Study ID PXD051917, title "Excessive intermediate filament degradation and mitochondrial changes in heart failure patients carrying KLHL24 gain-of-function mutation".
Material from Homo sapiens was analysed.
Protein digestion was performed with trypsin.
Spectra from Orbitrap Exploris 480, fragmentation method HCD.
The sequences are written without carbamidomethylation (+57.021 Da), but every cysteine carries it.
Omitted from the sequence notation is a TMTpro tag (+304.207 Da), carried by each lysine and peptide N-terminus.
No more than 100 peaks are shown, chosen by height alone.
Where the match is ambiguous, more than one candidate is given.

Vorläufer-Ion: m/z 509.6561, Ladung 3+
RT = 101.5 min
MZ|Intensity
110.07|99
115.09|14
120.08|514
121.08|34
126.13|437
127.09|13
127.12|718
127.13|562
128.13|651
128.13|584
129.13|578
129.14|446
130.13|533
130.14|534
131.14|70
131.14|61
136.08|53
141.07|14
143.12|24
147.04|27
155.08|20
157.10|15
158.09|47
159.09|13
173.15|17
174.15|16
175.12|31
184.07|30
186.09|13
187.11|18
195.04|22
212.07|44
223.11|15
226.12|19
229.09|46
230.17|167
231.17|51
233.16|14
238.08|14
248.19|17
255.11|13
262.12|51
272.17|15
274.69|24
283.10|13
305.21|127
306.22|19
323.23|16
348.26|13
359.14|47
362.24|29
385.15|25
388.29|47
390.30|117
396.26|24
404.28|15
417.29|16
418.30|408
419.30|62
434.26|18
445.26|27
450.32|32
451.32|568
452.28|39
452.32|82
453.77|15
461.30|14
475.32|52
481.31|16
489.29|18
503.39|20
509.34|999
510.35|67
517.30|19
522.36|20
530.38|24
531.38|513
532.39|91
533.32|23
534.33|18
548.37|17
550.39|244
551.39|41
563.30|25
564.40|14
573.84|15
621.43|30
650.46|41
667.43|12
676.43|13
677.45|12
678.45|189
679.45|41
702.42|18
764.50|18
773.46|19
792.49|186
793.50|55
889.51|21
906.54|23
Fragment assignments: 451.32 is y1 +K, 550.39 is y2 +V, 621.43 is y3 +A, 418.30 is b1 +I, 531.38 is b2 +L, 678.45 is b3 +F, 792.49 is b4 +N, 906.54 is b5 +N, 889.51 is b5-NH3, 390.30 is a1, 503.39 is a2, 650.46 is a3, 764.50 is a4, 158.09 is int NA-CO, 186.09 is int NA, 229.09 is int NN, 262.12 is int FN, 120.08 is immonium F, 305.21 is cleaved tag, 126.13 is reporter, 127.12 is reporter, 127.13 is reporter, 128.13 is reporter, 128.13 is reporter, 129.13 is reporter, 129.14 is reporter, 130.13 is reporter, 130.14 is reporter, 131.14 is reporter, 131.14 is reporter, 121.08 is immonium F isotope, 306.22 is cleaved tag isotope, 419.30 is b1 isotope, 452.32 is y1 isotope, 532.39 is b2 isotope, 551.39 is y2 isotope, 679.45 is b3 isotope, 793.50 is b4 isotope
First choice: ILFNNAVK (prob. 99%)
Molecular formula: C59[13C]14H121N13[15N]4O17 | Calculated monoisotopic mass: 1525.9477 Da | Mass error: -0.8 ppm | Source protein: Asparagine synthetase [glutamine-hydrolyzing] (ASNS, P08243) | Protein's organism: Homo sapiens | Measured neutral mass: 1525.946 Da | Residues the ladder does not order: none